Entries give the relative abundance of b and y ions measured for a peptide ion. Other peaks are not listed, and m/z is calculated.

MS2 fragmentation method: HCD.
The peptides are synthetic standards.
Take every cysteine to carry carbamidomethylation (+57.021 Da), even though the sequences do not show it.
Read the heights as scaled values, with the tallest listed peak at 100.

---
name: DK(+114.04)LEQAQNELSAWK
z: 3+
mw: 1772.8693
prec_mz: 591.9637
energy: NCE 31
mz: [147.113, 333.192, 358.172, 364.682, 400.201, 404.229, 464.230, 471.256, 488.248, 491.261, 521.252, 523.767, 585.773, 600.299, 604.345, 728.357, 733.388, 799.394, 814.389, 847.431, 927.453, 975.489, 1046.526, 1170.539]
intensity: [22, 36, 29, 13, 18, 19, 3, 33, 5, 69, 4, 4, 7, 27, 62, 43, 37, 30, 4, 100, 14, 22, 14, 3]
label: ["y1", "y2", "b2", "b5^2", "b6^2", "y3", "b7^2", "b3", "y8^2", "y4", "b8^2", "y9^2", "b9^2", "b4", "y5", "b5", "y6", "b6", "b13^2", "y7", "b7", "y8", "y9", "b9"]

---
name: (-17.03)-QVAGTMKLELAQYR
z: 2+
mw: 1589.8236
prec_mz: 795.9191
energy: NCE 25
mz: [175.119, 282.145, 338.182, 339.166, 440.214, 466.241, 510.795, 537.278, 576.316, 626.840, 627.332, 650.362, 655.350, 690.869, 779.405, 812.433, 892.489, 941.476, 1020.584, 1054.560, 1151.624, 1416.719]
intensity: [38, 13, 12, 25, 60, 16, 16, 40, 12, 22, 20, 43, 26, 43, 78, 37, 100, 19, 50, 11, 27, 10]
label: ["y1", "b3", "y2", "b4", "b5", "y3", "y8^2", "y4", "y9^2", "y10^2", "b12^2", "y5", "y11^2", "y12^2", "y6", "b8", "y7", "b9", "y8", "b10", "y9", "b13"]

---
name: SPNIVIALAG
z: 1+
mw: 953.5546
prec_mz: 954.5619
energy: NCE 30
mz: [185.092, 299.135, 412.219, 511.287, 624.372, 695.409, 808.493, 879.530]
intensity: [8, 27, 100, 97, 46, 62, 18, 5]
label: ["b2", "b3", "b4", "b5", "b6", "b7", "b8", "b9"]

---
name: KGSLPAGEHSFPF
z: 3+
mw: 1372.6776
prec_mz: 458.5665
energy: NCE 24
mz: [166.086, 242.150, 263.139, 386.240, 439.230, 482.746, 494.730, 556.280, 604.807, 740.394, 820.362, 891.400]
intensity: [2, 5, 38, 11, 11, 47, 2, 100, 6, 2, 2, 1]
label: ["y1", "b5^2", "y2", "b4", "b9^2", "b10^2", "y9^2", "b11^2", "b12^2", "b8", "y7", "y8"]

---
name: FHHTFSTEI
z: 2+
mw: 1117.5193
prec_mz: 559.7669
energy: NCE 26
mz: [132.102, 261.145, 285.135, 422.194, 429.698, 494.220, 523.241, 670.310, 757.342, 858.389, 987.432]
intensity: [40, 8, 11, 12, 20, 100, 13, 24, 19, 15, 47]
label: ["y1", "y2", "b2", "b3", "b7^2", "b8^2", "b4", "b5", "b6", "b7", "b8"]

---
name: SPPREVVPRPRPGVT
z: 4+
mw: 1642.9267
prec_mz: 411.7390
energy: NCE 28
mz: [185.092, 440.262, 487.288, 519.639]
intensity: [3, 2, 100, 28]
label: ["b2", "y8^2", "y13^3", "y14^3"]

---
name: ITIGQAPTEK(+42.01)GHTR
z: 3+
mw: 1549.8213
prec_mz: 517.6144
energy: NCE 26
mz: [175.119, 215.139, 276.167, 413.226, 435.725, 470.247, 484.251, 519.770, 583.799, 612.310, 640.353, 668.852, 719.376, 769.395, 870.443, 967.496, 1038.533, 1223.613]
intensity: [1, 35, 4, 1, 3, 7, 57, 42, 11, 99, 7, 100, 43, 4, 5, 50, 12, 3]
label: ["y1", "b2", "y2", "y3", "y7^2", "y4", "y8^2", "y9^2", "y10^2", "y11^2", "y5", "y12^2", "y13^2", "y6", "y7", "y8", "y9", "y11"]

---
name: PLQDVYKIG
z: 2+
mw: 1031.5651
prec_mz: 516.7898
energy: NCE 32
mz: [189.123, 211.144, 317.218, 339.203, 454.230, 479.274, 480.282, 553.298, 579.350, 694.377, 716.361, 822.436, 844.456, 935.520]
intensity: [57, 91, 53, 69, 100, 20, 34, 87, 12, 34, 52, 56, 28, 41]
label: ["y2", "b2", "y3", "b3", "b4", "b8^2", "y4", "b5", "y5", "y6", "b6", "y7", "b7", "y8"]